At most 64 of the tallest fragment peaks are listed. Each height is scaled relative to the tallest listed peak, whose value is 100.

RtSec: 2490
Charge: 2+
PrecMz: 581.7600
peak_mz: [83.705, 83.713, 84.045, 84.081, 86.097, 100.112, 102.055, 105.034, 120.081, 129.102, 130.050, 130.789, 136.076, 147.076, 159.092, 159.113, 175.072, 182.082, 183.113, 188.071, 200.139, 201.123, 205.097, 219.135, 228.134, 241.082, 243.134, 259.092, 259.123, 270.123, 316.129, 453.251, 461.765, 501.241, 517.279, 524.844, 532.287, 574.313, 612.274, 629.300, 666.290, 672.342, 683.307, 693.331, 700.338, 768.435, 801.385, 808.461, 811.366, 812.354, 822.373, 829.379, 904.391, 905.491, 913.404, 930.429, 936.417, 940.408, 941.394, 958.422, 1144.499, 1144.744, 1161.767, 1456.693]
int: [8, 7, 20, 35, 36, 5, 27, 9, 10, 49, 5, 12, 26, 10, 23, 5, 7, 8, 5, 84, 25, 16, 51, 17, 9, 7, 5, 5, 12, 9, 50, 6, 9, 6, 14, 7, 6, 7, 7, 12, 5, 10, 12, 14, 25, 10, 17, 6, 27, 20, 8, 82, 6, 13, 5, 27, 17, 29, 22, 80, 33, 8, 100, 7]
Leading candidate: QSREQAEEW
P(correct): 0.99
PTMs: none | Calculated mass: 1161.5051 Da | Mass error: +0.3 ppm | Share of listed intensity explained: 44% | Bond coverage: 5 of 8 | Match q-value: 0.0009 | Order not fixed by the main ion series: Q1-E4
Peak annotations: 205.097: y1; 501.241: b4; 629.300: b5; 700.338: b6; 829.379: b7; 958.422: b8; 316.129: y2-H2O; 612.274: b5-NH3; 683.307: b6-NH3; 811.366: b7-H2O; 812.354: b7-NH3; 940.408: b8-H2O; 941.394: b8-NH3; 672.342: a6; 801.385: a7; 930.429: a8; 84.045: immonium E-H2O; 102.055: immonium E; 159.092: immonium W

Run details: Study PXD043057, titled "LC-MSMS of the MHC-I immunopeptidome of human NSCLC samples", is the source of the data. Sample organism: Homo sapiens. Proteolytic digestion was not part of the sample preparation. The data come from orbitrap.